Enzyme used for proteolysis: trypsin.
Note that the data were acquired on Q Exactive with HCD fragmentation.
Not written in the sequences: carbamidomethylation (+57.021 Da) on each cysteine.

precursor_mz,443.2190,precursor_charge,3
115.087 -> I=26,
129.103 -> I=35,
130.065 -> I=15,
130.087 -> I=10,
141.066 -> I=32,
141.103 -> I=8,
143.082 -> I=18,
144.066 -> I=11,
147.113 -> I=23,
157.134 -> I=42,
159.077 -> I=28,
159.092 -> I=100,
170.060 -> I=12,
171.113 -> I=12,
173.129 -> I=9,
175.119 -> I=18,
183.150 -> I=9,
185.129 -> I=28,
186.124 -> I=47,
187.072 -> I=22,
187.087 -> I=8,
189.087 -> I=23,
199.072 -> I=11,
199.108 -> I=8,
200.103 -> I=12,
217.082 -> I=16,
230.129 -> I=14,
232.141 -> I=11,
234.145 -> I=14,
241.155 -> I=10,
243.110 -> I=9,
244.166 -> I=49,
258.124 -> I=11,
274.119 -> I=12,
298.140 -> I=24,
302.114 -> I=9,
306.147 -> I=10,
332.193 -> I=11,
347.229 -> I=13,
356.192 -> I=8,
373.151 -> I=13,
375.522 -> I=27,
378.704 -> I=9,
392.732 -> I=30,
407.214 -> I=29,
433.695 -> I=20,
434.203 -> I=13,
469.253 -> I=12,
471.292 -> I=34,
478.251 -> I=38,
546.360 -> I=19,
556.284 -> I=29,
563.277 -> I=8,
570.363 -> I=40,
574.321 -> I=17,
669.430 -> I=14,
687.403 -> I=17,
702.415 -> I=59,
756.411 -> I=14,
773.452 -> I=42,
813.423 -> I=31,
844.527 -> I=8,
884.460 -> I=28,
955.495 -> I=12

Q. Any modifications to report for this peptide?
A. No, there is none to report.

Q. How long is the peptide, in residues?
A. A total of 13 residues.

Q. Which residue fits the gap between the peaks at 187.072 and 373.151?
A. The spacing of 186.079 matches tryptophan (W), whose residue mass is 186.079.

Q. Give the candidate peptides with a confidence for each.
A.
* ADWAAGSLSHGQK (almost certain)

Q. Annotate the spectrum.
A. 129.103 y1-18 | 130.087 y1-17 | 147.113 y1 | 159.077 a2 | 159.092 immonium W | 187.072 b2 | 200.103 internal-AAG | 332.193 y3 | 373.151 b3 | 378.704 y7(2+) | 407.214 y8(2+) | 469.253 y4 | 478.251 y10(2+) | 556.284 y5 | 813.423 y8 | 884.460 y9 | 955.495 y10

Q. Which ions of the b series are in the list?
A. b2 and b3.

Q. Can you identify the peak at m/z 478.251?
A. The ion at m/z 478.251 is y10(2+), corresponding to the last 10 residues (AAGSLSHGQK), charge 2+.

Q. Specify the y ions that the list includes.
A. y1, y3, y4, y5, y7, y8, y9 and y10.

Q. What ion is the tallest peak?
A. At m/z 159.092 the ion is immonium W, which denotes the immonium ion of tryptophan.